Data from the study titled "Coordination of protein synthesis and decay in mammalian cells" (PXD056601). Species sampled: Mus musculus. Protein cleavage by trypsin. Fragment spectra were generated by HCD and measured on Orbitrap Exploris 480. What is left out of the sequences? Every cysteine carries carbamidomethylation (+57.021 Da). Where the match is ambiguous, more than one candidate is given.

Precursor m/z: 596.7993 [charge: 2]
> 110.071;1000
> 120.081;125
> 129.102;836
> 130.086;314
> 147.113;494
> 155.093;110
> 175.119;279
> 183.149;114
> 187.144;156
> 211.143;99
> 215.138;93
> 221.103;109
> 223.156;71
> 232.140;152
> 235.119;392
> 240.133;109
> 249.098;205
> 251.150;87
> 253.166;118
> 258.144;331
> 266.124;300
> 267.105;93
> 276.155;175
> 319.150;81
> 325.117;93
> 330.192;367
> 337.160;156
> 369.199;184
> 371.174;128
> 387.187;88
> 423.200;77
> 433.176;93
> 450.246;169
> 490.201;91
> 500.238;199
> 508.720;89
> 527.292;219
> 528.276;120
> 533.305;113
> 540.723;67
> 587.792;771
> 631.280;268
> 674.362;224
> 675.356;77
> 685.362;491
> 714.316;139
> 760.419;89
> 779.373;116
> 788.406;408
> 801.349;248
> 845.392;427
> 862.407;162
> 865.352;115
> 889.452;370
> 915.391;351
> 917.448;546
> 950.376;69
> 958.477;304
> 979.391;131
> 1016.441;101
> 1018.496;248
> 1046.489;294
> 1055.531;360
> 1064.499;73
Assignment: LRQEFNEEK
Chance of being right: 0.99
Mods: none | Formula: C51H81N15O18 | Monoisotopic mass: 1191.5884 Da | Precursor error: -3.6 ppm | Matched intensity: 38% | Bonds covered: 5 of 8 | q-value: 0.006 | Precursor neutral mass: 1191.584 Da | Residues whose order the peaks leave open: L1-E4
Explained peaks:
- y1-H2O, 129.102
- p-H2O++, 587.792
- b7, 917.448
- y1, 147.113
- b6, 788.406
- a7, 889.452
- y2-H2O, 258.144
- y1-NH3, 130.086
- b8, 1046.489
- a8, 1018.496
- b5, 674.362
- b4, 527.292
- y2, 276.155
- imm. F, 120.081
- b2-NH3, 253.166
- y3-H2O, 387.187